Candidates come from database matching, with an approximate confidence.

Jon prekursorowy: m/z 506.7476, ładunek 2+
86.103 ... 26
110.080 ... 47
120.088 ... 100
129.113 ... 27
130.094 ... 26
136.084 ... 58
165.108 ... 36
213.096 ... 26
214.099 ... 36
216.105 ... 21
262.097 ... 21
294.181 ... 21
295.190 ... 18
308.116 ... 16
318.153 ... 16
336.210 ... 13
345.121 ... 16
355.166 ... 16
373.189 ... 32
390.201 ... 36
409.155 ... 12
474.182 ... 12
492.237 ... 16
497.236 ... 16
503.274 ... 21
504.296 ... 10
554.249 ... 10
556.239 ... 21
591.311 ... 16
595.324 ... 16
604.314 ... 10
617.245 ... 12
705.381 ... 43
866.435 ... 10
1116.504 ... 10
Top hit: FC[Carbamidomethyl]TTINEK (fairly high)
Modified residues: carbamidomethylation on C2
Formula: C43H69N11O15S
Calculated mass: 1011.4695 Da
Error: +11.0 ppm
Backbone bonds with an ion: 4 of 7
Neutral mass: 1011.481 Da
Identified fragments: 390.201: y3, 409.155: b3, 503.274: y4, 705.381: y6

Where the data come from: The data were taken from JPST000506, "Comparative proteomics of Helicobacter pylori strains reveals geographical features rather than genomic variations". Conditions of this sample: organism: Helicobacter pylori. The digest was prepared with trypsin.